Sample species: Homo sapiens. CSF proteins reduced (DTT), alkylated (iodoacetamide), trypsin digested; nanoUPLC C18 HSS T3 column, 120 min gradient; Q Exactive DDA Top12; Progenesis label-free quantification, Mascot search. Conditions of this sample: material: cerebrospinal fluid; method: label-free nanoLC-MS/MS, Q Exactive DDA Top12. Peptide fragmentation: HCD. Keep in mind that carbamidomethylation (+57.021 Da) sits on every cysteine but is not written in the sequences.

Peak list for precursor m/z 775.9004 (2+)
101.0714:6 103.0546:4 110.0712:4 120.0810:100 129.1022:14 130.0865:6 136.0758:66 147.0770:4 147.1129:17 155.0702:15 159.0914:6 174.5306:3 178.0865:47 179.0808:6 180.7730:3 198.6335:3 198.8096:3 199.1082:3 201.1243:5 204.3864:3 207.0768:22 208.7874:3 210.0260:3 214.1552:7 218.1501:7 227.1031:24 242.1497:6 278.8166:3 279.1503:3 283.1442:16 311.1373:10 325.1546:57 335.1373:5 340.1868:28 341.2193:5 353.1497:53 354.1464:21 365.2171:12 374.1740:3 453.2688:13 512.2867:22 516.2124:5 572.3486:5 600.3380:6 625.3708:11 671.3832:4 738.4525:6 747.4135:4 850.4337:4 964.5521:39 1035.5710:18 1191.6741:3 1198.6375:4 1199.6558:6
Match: (ac)-YFYAPELLFFAK (0.99)
Mods: acetylation on the N-terminus | Molecular formula: C81H107N13O18 | Theoretical neutral mass: 1549.7857 Da | Intensity explained: 76% | From protein: Albumin (ALB, P02768) | Stretches of unproven order: Y1-F2, P5-E6
Fragment annotation:
  120.0810 immonium F
  136.0758 immonium Y
  325.1546 a2+
  353.1497 b2+
  178.0865 a1+
  964.5521 y8+
  340.1868 PEL internal
  227.1031 PE internal
  512.2867 y4+
  147.1129 y1+
  283.1442 FY-CO internal
  129.1022 y1-H2O+
  453.2688 PELL internal
  365.2171 y3+
  625.3708 y5+
  311.1373 FY internal
  218.1501 y2+
  130.0865 y1-NH3+
  738.4525 y6+
  600.3380 PELLF internal
  335.1373 b2-H2O+
  201.1243 y2-NH3+
  516.2124 b3+
  199.1082 PE-CO internal